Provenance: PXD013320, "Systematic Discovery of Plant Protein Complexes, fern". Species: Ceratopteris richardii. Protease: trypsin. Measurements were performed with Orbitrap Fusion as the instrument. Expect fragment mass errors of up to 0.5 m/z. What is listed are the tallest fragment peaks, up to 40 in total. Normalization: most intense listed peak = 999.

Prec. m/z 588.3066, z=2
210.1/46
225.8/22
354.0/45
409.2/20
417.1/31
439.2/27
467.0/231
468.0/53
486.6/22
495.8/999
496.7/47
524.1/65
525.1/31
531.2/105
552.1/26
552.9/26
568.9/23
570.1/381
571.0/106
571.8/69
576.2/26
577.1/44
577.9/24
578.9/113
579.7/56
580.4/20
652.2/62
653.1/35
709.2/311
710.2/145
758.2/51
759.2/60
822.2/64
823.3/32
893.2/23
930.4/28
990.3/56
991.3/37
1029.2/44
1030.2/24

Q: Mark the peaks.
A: y(3) = 409.2 | y(6) = 652.2 | y(7) = 709.2 | y(8) = 822.2 | y(9) = 893.2 | y(10) = 990.3 | y(10)^2+ = 495.8 | y(11)^2+ = 531.2 | b(5) = 354.0 | b(6) = 467.0 | b(7) = 524.1 | b(11) = 930.4 | b(12) = 1029.2 | y(5)-H2O = 577.1 | precursor-H2O^2+ = 578.9 | b(6) isotope = 468.0 | y(7) isotope = 710.2 | y(8) isotope = 823.3 | y(10) isotope = 991.3 | b(12) isotope = 1030.2

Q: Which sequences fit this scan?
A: GGAPALGGDAYVK (99%)